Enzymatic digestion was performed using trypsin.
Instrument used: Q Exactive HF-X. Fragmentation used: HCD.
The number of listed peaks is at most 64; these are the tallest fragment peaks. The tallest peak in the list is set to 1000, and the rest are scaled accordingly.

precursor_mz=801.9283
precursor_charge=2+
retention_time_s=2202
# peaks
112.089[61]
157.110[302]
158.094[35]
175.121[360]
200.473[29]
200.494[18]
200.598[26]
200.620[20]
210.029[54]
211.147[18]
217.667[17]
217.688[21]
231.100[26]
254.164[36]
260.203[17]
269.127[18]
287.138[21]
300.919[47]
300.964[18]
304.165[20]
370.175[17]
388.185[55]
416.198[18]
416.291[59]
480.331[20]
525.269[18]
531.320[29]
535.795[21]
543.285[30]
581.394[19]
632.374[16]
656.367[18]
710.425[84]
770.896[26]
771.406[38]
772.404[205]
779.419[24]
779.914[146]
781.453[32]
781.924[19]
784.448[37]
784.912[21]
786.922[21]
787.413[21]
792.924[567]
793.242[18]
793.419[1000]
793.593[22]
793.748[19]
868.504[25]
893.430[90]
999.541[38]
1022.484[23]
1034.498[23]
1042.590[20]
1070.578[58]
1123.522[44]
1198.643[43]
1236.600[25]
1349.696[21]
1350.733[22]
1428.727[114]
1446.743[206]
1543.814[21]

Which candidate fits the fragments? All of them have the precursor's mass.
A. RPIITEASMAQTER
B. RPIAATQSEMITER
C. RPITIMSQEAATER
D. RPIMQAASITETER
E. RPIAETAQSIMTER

Candidate A, RPIITEASMAQTER. A count of matched b and y ions gives 17 for A, 8 for B, 8 for C, 8 for D and 8 for E.

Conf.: secure
Matched peaks:
  112.089 Imm-R-NH3
  157.110 y1-H2O
  158.094 y1-NH3
  175.121 y1
  211.147 int PI
  231.100 int TE
  254.164 b2
  287.138 y2-NH3
  304.165 y2
  388.185 y3-NH3
  480.331 b4
  535.795 b10++
  581.394 b5
  710.425 b6
  781.453 b7
  792.924 parent-H2O++
  793.419 parent-NH3++
  868.504 b8
  893.430 y8
  999.541 b9
  1022.484 y9
  1042.590 a10
  1070.578 b10
  1123.522 y10
  1198.643 b11
  1236.600 y11
  1349.696 y12
  1428.727 b13
  1446.743 y13